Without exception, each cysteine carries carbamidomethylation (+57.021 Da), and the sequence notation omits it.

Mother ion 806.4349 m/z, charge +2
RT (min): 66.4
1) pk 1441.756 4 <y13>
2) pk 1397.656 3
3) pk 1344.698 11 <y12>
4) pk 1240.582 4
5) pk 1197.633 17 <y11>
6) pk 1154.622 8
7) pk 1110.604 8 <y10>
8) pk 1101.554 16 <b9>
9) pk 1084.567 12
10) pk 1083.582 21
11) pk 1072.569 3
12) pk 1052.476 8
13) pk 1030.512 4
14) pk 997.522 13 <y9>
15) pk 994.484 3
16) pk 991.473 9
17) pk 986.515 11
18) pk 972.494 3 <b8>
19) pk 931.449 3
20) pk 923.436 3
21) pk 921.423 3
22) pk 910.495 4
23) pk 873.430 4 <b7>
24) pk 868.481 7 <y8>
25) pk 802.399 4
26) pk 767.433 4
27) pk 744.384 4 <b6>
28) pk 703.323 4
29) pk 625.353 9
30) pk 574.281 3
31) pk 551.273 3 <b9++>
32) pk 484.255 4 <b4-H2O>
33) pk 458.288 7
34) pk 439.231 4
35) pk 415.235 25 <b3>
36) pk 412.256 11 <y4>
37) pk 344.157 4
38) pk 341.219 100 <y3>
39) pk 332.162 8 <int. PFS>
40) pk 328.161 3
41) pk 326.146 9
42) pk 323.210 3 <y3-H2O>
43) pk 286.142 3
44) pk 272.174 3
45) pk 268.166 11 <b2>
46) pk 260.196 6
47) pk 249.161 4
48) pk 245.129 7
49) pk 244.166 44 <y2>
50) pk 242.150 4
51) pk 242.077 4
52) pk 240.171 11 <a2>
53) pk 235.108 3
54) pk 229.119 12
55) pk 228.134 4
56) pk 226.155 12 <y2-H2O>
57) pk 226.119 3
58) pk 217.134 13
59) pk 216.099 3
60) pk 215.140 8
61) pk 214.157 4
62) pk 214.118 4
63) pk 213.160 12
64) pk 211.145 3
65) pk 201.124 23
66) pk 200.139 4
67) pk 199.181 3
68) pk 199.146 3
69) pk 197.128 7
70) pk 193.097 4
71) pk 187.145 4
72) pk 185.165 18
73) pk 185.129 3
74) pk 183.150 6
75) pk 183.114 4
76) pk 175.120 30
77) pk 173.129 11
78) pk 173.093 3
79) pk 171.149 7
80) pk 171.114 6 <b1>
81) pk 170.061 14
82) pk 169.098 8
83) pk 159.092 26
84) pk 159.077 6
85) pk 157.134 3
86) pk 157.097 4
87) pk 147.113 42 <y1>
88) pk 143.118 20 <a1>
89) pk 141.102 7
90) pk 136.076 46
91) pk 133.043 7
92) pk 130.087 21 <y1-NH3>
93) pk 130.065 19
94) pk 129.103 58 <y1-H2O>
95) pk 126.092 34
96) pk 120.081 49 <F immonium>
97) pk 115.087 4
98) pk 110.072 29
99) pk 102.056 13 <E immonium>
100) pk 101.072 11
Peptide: [Acetyl]-KPFSIEEVEVAPPK
Certainty: 99%
Mods: acetylation on the N-terminus
Molecular formula: C75H118N16O23
Calculated mass: 1610.8556 Da
Explained intensity: 47%
Observed mass: 1610.855 Da
Order not shown by the fragments: none

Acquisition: Species: Homo sapiens. The sample: material: liver tissue; method: LC-MS/MS, Q Exactive HF. Proteins were proteolysed with trypsin. Fragmentation = HCD.